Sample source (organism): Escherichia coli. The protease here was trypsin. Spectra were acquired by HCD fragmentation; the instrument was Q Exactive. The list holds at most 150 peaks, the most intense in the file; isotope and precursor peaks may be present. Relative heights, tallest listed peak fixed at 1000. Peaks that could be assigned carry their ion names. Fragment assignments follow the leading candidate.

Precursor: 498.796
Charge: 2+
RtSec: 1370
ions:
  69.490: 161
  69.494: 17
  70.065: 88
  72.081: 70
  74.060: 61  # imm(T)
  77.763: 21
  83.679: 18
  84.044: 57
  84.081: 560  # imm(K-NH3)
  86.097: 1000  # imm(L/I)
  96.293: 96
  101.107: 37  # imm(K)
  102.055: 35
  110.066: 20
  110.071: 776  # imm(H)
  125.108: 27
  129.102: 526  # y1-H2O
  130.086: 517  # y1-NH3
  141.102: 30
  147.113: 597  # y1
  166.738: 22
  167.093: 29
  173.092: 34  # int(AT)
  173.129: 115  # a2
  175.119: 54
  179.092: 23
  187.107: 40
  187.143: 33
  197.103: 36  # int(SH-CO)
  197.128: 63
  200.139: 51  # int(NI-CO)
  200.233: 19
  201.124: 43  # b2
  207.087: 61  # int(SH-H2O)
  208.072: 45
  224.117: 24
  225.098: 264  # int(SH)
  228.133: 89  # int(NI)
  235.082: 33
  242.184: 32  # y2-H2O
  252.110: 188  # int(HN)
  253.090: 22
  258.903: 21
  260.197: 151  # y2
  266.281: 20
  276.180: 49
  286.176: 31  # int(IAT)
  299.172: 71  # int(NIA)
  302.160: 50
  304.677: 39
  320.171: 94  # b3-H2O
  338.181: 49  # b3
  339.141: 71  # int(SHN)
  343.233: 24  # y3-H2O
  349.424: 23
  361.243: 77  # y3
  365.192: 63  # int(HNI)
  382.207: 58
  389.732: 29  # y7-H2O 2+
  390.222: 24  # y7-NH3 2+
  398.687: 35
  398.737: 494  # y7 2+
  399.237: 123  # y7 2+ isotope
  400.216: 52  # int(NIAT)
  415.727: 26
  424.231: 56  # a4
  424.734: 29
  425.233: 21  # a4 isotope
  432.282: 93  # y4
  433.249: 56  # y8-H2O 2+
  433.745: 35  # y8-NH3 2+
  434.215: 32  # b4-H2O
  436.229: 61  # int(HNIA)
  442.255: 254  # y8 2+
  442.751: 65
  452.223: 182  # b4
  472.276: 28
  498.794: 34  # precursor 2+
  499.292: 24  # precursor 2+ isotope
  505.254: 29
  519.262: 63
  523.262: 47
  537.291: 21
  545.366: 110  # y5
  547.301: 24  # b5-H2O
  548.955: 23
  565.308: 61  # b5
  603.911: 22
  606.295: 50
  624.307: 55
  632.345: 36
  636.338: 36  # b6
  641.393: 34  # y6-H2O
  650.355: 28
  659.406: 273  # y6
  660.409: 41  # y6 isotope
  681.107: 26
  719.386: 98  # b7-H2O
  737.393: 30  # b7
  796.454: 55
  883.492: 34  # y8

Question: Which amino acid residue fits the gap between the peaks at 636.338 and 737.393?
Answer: The two peaks differ by 101.055; this matches threonine (T), residue mass 101.048.

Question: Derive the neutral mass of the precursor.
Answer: 995.577 Da, i.e. (m/z − 1.00728) × 2.

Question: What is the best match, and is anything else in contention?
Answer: LSHNIATLK [confident]

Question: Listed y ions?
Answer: y1, y2, y3, y4, y5, y6, y7 and y8.

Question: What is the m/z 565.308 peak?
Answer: You are looking at b5 at m/z 565.308, which corresponds to the first 5 residues (LSHNI), charge 1+.

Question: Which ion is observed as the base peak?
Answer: m/z 86.097 is imm(L/I): the immonium ion of leucine or isoleucine.

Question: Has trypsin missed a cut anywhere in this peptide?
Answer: None present.